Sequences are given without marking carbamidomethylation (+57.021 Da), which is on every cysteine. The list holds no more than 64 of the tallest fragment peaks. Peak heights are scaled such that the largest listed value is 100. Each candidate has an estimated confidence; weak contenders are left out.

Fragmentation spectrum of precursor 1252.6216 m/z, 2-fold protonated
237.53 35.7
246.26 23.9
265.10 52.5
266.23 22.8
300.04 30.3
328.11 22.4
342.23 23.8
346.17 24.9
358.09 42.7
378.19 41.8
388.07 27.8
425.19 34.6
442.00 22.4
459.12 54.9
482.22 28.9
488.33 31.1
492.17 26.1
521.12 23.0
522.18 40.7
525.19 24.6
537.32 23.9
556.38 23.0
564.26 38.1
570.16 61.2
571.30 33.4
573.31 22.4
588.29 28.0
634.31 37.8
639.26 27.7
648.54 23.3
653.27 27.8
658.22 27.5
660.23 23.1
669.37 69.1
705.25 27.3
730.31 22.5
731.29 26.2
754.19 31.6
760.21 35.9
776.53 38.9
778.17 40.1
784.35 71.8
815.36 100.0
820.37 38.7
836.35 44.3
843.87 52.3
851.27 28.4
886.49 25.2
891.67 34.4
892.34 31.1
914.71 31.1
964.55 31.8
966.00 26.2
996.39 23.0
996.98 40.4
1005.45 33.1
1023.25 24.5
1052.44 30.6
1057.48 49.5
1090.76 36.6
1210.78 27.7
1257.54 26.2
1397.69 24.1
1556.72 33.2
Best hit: TYIWSANIGGAIAEGNAPDDLEVK
Chance of being right: 0.99
Also possible: -
Precursor error: +2.2 ppm; Share of listed intensity explained: 21%; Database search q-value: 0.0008; Protein match: Multicopper oxidase, type 2 (Tery_5023, Q10UY9); Protein positions: 550-573
Marked peaks:
246.26: y2
265.10: b2
378.19: b3
488.33: y4
564.26: b4
705.25: b6-NH3
815.36: y7
836.35: b7
886.49: y8
1057.48: y10
1257.54: y12

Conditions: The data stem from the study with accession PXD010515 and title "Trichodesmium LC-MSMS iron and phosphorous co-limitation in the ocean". Organism: Trichodesmium erythraeum IMS101. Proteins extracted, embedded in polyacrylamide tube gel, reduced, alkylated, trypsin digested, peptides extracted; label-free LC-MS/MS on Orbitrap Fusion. Sample details: strain: IMS101. Digestion protease: trypsin. The measurements were made on Orbitrap Fusion. MS2 resolution: low (0.5 m/z tolerance).